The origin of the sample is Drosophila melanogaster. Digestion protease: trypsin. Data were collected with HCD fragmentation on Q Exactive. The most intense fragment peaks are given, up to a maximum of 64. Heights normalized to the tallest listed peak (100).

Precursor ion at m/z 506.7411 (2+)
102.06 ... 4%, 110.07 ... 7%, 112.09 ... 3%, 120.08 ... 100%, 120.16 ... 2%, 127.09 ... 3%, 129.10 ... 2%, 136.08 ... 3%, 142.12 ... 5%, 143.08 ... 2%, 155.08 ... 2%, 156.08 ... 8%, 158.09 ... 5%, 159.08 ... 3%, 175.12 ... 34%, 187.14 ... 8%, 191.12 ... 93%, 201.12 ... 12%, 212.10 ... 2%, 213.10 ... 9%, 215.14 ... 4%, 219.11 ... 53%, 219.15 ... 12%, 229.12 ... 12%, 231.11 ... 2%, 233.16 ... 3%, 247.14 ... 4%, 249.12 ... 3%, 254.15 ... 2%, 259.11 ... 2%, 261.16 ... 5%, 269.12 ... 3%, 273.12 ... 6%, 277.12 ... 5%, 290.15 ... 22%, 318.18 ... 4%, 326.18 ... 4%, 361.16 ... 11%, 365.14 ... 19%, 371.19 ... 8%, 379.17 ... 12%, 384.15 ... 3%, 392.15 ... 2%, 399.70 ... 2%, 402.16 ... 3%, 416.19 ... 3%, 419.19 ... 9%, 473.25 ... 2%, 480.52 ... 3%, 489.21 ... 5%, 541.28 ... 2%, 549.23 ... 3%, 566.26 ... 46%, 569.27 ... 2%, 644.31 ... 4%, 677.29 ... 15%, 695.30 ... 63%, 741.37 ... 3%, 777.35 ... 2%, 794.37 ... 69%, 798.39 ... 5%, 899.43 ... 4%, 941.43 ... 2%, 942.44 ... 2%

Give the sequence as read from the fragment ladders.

In neutral form, the 2+ precursor at m/z 506.7411 has a mass of 1011.468 Da.

y ions in order from the C-terminus, measured from water plus a proton (19.018):
y1 175.12: +156.10 = R
y2 290.15: +115.03 = D
y3 419.19: +129.04 = E
y4 566.26: +147.07 = F
y5 695.30: +129.04 = E
y6 794.37: +99.07 = V
y7 941.43: +147.06 = F
End of the y ladder to MH+: 71.04 = A

b series, N-terminal end first, starting from the mass of a proton (1.007):
b2 219.11: +218.10 = a gap, perhaps A + F
b3 318.18: +99.07 = V

Matched peptide: AFVEFEDR. Calculated mass: 1011.466 Da.

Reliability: confident, 99%
Ion assignments: 102.06 imm. E, 112.09 imm. R-NH3, 120.08 imm. F, 158.09 y1-NH3, 175.12 y1, 191.12 a2, 201.12 int. VE-CO, 219.11 b2, 219.15 int. FV-CO, 229.12 int. VE, 247.14 int. FV, 249.12 int. EF-CO, 259.11 int. EF-H2O, 273.12 y2-NH3, 277.12 int. EF, 290.15 y2, 318.18 b3, 392.15 int. FED, 402.16 y3-NH3, 419.19 y3, 549.23 y4-NH3, 566.26 y4, 677.29 y5-H2O, 695.30 y5, 794.37 y6, 941.43 y7